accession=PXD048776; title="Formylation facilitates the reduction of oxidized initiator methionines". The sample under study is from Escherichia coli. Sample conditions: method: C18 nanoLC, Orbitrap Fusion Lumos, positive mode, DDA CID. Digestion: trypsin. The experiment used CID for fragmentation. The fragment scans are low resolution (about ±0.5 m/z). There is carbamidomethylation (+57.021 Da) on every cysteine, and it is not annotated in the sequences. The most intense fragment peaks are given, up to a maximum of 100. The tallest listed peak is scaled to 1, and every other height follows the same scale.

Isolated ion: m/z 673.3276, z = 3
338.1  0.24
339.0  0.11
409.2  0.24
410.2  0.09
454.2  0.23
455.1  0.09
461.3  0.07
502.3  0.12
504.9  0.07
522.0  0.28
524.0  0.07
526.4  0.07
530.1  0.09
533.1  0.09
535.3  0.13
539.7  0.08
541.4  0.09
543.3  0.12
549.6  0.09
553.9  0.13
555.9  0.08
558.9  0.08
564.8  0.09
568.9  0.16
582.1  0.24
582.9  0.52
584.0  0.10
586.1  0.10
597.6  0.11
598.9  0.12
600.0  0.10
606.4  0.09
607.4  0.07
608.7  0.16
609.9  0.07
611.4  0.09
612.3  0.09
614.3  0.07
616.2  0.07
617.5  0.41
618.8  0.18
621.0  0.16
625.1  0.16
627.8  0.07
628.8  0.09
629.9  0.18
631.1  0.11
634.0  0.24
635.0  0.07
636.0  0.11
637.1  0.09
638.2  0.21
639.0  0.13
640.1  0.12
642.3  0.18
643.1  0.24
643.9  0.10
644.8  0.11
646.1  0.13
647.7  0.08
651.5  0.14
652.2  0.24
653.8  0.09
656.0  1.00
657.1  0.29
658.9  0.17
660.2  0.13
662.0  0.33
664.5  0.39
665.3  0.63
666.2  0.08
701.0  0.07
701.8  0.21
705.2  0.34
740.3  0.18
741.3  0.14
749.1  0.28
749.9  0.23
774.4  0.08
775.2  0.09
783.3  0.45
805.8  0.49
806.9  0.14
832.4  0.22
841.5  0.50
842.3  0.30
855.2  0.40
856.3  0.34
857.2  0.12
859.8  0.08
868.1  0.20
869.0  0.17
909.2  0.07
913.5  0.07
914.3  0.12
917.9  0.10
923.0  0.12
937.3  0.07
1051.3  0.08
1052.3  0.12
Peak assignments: y2 +YR (338.1), y3 +A (409.2), y4 +L (522.0), y5 +W[Dioxidation] (740.3), y6 +D (855.2), y12 2+ (783.3), y14 2+ +GL (868.1), b5 (454.2), b6 +Y (617.5), b14 2+ (805.8), b16-H2O 2+ (913.5), y3 isotope (410.2), b5 isotope (455.1)
Best hit: LAVGLYDGM[Oxidation]NLDW[Dioxidation]LAYR, probability 90%
Molecular formula: C91H136N22O28S
Mass error: -0.3 ppm
Intensity explained: 19%
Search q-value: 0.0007
Protein: Tryptophanase (tnaA, Q8XB34)
Protein positions: 318-334
Residues whose order the peaks leave open: L1-V3, G4-L5, D7-L11, Y16-R17